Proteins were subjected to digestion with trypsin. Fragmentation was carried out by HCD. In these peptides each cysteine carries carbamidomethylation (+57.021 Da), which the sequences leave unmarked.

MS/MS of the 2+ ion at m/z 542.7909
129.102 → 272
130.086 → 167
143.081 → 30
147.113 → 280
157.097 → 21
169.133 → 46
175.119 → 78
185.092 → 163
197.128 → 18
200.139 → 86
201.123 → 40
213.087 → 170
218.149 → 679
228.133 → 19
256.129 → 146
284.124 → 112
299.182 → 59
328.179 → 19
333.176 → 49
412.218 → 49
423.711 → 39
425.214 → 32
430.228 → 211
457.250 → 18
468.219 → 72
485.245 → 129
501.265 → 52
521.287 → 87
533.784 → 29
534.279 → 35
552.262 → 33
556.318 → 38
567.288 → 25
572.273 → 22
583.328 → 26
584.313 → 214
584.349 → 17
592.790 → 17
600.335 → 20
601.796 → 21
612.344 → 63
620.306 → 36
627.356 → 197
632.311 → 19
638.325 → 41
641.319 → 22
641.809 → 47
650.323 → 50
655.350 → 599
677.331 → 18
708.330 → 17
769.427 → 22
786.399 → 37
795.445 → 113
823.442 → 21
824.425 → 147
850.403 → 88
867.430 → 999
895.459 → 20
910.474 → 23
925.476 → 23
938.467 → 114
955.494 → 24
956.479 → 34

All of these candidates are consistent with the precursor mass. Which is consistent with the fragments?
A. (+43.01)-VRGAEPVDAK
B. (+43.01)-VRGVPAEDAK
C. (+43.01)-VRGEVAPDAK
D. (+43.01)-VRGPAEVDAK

Best fit: C

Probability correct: 99%
Assignments:
129.102 y1-H2O
130.086 y1-NH3
143.081 b1
147.113 y1
185.092 int(PD-CO)
200.139 y2-H2O
201.123 y2-NH3
213.087 int(PD)
218.149 y2
284.124 int(APD)
299.182 b2
328.179 b6^2
333.176 y3
412.218 y4-H2O
425.214 b8-H2O^2
430.228 y4
457.250 a4
468.219 b4-NH3
485.245 b4
501.265 y5
533.784 precursor-H2O^2
534.279 precursor-NH3^2
556.318 a5
567.288 b5-NH3
584.313 b5
600.335 y6
627.356 a6
638.325 b6-NH3
655.350 b6
786.399 y8
850.403 b8-NH3
867.430 b8
910.474 a9
925.476 y9-NH3
938.467 b9